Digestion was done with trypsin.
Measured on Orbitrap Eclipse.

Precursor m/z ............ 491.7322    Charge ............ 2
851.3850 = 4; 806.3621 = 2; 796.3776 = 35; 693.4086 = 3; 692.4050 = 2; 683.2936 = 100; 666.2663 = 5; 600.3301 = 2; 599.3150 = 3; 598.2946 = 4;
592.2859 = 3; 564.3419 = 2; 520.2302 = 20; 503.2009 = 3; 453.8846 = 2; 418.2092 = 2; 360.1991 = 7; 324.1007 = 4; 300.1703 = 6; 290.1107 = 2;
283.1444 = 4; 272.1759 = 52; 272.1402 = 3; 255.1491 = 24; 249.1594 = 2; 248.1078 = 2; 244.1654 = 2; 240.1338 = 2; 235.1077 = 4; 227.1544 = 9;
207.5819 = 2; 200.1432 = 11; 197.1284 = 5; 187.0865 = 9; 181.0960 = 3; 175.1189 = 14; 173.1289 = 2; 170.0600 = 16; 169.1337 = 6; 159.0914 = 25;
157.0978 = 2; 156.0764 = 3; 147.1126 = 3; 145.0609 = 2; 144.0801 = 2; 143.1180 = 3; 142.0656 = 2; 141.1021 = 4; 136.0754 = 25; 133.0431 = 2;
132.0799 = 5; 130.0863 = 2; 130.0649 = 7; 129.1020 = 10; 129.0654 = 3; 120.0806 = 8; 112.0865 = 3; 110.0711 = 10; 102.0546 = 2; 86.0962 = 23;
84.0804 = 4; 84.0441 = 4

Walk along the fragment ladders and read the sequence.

The neutral mass calculated from the precursor m/z 491.7322 and charge 2+ is 981.450 Da.

y ladder from the C-terminus, baseline water + proton = 19.018:
y1 175.1189: +156.1011 = R
y3 360.1991: +185.0802 = a mass that would fit A + N, or G + Q
y4 520.2302: +160.0311 = C(+57.02)
y5 683.2936: +163.0634 = Y
y6 796.3776: +113.0840 = L/I
Spacing between the final y ion and MH+: 186.08 = W

Together the steps give WLYC[Carbamidomethyl]<gap 185.0802>R, with each open stretch written as its mass. L is written for L/I.

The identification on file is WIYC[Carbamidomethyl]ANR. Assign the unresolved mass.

AN accounts for the 185.0802 gap (calc. 185.080).
Its calculated mass is 981.449 Da, and the precursor gives 981.450.

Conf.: secure, 99%
Peaks accounted for: 86.0962 is imm L/I, 112.0865 is imm R-NH3, 133.0431 is imm C(cam), 136.0754 is imm Y, 159.0914 is imm W, 175.1189 is y1, 272.1759 is a2, 300.1703 is b2, 324.1007 is int YC[Carbamidomethyl], 360.1991 is y3, 503.2009 is y4-NH3, 520.2302 is y4, 666.2663 is y5-NH3, 683.2936 is y5, 796.3776 is y6